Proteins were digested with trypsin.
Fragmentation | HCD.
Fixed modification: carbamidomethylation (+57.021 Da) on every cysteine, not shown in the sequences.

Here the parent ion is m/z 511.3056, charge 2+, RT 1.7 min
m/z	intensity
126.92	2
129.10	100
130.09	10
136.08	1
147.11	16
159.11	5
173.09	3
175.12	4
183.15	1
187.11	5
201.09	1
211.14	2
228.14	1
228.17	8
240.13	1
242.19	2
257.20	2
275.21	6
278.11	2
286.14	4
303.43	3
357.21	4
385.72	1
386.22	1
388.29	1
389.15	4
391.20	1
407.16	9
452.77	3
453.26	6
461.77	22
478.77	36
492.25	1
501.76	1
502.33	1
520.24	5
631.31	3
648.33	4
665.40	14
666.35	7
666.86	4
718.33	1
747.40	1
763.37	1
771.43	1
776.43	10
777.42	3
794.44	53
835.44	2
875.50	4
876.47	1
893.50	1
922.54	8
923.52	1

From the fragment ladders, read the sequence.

The precursor at m/z 511.3056 with charge 2+ has a neutral mass of 1020.597 Da.

y ions in order from the C-terminus, measured from water plus a proton (19.018):
y1 147.11: +128.09 = K
y2 275.21: +128.10 = K
y3 388.29: +113.08 = L/I
y4 502.33: +114.04 = N
y5 665.40: +163.07 = Y
y6 794.44: +129.04 = E
y7 922.54: +128.10 = K
MH+ exceeds the last y ion by 99.06, corresponding to V

From a start of one proton (1.007), the b ions read from the N-terminal end:
b2 228.17: +227.16 = maybe K + V; order not shown
b3 357.21: +129.04 = E
b 747.40: +390.19 = a gap, not read here
b 875.50: +128.10 = K
MH+ less water exceeds the last b ion by 128.09, corresponding to K

It matches VKEYNLKK, which is 1020.597 Da by calculation. The steps do not tell L from I, so the letters chosen there are not shown by the ladders.

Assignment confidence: almost certain, 99%
Identified fragments:
m/z 147.11: y1 +K
m/z 275.21: y2 +K
m/z 388.29: y3 +L
m/z 502.33: y4 +N
m/z 665.40: y5 +Y
m/z 794.44: y6 +E
m/z 922.54: y7 +K
m/z 461.77: y7 2+
m/z 228.17: b2 +VK
m/z 357.21: b3 +E
m/z 747.40: b6 +YNL
m/z 875.50: b7 +K
m/z 129.10: y1-H2O
m/z 130.09: y1-NH3
m/z 257.20: y2-H2O
m/z 776.43: y6-H2O
m/z 777.42: y6-NH3
m/z 452.77: y7-H2O 2+
m/z 453.26: y7-NH3 2+
m/z 211.14: b2-NH3
m/z 228.14: int NL
m/z 242.19: int LK
m/z 278.11: int YN
m/z 389.15: int EYN-H2O
m/z 391.20: int YNL
m/z 407.16: int EYN
m/z 520.24: int EYNL
m/z 136.08: Imm-Y